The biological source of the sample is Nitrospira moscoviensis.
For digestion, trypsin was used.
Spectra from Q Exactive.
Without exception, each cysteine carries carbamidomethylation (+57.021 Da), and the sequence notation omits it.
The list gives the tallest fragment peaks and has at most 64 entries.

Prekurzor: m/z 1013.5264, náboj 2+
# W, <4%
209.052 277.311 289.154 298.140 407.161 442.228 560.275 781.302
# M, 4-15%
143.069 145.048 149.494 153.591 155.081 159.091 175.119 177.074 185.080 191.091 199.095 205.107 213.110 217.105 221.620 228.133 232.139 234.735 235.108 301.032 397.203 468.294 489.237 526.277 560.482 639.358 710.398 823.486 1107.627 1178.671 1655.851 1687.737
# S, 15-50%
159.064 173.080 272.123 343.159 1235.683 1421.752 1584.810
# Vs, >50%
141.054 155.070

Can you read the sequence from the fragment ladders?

Neutral mass 2025.038 Da (precursor m/z 1013.5264, 2+).

y ladder (C-terminus first), start = water + proton (19.018):
y1 175.119: +156.101 = R
y2 232.139: +57.020 = G
y4 526.277: +294.138 = perhaps F + F
y5 639.358: +113.081 = L/I
y6 710.398: +71.040 = A
y7 823.486: +113.088 = L/I
y ion 1107.627: +284.141 = a gap (could be F + H, or Q + R, in either order)
y ion 1178.671: +71.044 = A
y ion 1235.683: +57.012 = G
y ion 1421.752: +186.069 = W
y ion 1584.810: +163.058 = Y
y ion 1655.851: +71.041 = A
Subtract the last y ion from the whole peptide (MH+): 370.19 = an unresolved gap

Series: b; read from: N-terminus; start: a proton (1.007):
b ion 272.123: +271.116 = a gap (could be D + R, in either order)
b ion 442.228: +170.105 = a gap (could be A + V, or G + L/I, in either order)

Between the cleavages of b 272.123 and y 1655.851, by the precursor mass: 99.08 = V

These singly charged ions give only part of the sequence: <gap 271.116>VAYWGA<gap 284.141>LAL<gap 294.138>GR. L = Leu or Ile.

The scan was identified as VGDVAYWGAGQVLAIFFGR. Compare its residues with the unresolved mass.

271.116: VGD, 271.117 by calculation
284.141: GQV, 284.148 by calculation
294.138: FF, 294.137 by calculation
Calculated mass 2025.047 Da; observed 2025.038 Da.

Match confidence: 99%
Peak assignments:
159.09: immonium W
175.12: y1+
232.14: y2+
272.12: b3+
343.16: internal GDVA
442.23: b5+
526.28: y4+
639.36: y5+
710.40: y6+
823.49: y7+
1107.63: y10+
1178.67: y11+
1235.68: y12+
1421.75: y13+
1584.81: y14+
1655.85: y15+